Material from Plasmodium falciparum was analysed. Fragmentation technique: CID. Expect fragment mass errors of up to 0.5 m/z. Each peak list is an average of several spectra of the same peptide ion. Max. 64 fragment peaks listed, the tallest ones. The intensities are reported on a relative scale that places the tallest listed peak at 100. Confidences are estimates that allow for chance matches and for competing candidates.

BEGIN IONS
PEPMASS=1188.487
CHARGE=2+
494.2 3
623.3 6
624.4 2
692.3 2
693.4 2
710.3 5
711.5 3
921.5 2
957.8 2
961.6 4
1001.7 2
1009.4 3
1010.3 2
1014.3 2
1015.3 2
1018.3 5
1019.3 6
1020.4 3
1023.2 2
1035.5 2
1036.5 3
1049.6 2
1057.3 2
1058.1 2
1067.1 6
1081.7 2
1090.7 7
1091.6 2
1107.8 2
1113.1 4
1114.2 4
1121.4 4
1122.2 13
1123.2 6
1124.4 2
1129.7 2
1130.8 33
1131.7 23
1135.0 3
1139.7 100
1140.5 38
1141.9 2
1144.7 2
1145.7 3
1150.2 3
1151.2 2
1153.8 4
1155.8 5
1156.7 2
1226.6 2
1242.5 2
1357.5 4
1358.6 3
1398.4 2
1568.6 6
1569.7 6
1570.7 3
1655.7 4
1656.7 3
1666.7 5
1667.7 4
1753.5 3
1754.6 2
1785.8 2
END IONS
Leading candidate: NELHESPGNTYDSNDEFLS[Phospho]K, more likely than not, 75%; or NELHESPGNTYDS[Phospho]NDEFLSK, less likely, 25%
These differ only in where the modification sits.
Fragment matches (best match):
mz,ion
1019.3,y8
1569.7,y13
1666.7,y14
494.2,b4
623.3,b5
710.3,b6
1242.5,b11
1357.5,b12
921.5,y8-H3PO4
1036.5,y9-H3PO4
1568.6,y14-H3PO4
1122.2,y19-H2O^2
692.3,b6-H2O
1139.7,precursor-H3PO4^2
624.4,b5 iso1
711.5,b6 iso1
1020.4,y8 iso1
1358.6,b12 iso1
1570.7,y13 iso1
1667.7,y14 iso1